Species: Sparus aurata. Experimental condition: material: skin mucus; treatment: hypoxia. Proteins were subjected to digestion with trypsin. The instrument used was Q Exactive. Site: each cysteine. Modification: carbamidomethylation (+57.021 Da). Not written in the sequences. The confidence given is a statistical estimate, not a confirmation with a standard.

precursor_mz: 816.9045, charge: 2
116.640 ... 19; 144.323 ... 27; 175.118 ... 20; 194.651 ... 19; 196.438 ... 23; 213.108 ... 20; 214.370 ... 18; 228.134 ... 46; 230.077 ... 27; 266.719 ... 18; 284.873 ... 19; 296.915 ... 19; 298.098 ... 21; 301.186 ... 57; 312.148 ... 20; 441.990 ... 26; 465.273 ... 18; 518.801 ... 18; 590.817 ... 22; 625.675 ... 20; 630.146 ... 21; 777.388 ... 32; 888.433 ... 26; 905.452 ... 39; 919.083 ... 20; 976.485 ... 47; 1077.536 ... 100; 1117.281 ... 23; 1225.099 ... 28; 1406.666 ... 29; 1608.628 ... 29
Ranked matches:
- VQNDVTAQMTEIQR, probability 90%
Modified residues: none; Molecular formula: C66H113N21O25S; Cleavages seen: 6 of 13; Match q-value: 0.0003; From protein: Protein GOLM2 (GOLM2, A0A671V602); Observed mass: 1631.794 Da
Explained peaks: 175.118 y1, 777.388 y6, 905.452 y7, 976.485 y8, 1077.536 y9, 228.134 b2, 888.433 y7-NH3